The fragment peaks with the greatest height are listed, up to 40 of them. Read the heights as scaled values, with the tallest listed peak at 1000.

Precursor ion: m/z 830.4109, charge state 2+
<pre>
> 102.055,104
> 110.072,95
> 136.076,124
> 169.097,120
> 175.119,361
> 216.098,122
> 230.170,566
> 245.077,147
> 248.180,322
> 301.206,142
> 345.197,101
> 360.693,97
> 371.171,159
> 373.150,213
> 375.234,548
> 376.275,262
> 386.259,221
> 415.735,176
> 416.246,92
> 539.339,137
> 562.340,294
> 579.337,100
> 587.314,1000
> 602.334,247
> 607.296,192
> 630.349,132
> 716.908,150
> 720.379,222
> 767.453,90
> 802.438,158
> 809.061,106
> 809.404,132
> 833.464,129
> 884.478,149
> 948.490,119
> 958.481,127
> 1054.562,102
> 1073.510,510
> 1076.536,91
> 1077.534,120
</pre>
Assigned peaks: 102.055: Imm-E | 175.119: y1+ | 230.170: cleaved tag | 375.234: y3+ | 416.246: b1+ | 587.314: y5+ | 958.481: b6+ | 1073.510: b7+
Proposed sequence: [TMT6plex]-WAENIDDPDLSR [strong]
Mods: a TMT 6/10/11-plex tag on the N-terminus | Precursor mass error: -1.8 ppm | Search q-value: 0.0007 | Protein's organism: Oceanidesulfovibrio marinus | Stretches of unproven order: A2-D6, P8-D9, L10-S11

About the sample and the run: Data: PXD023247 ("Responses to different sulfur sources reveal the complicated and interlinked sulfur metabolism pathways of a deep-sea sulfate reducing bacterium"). The sample was obtained from Oceanidesulfovibrio marinus. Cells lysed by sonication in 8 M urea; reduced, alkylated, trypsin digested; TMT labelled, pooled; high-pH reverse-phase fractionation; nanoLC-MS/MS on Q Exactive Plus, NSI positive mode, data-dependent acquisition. The sample: run type: fraction series; strain: CS1; material: cells. Protein cleavage by trypsin. Peptides were fragmented with HCD and the spectra were recorded on Q Exactive Plus.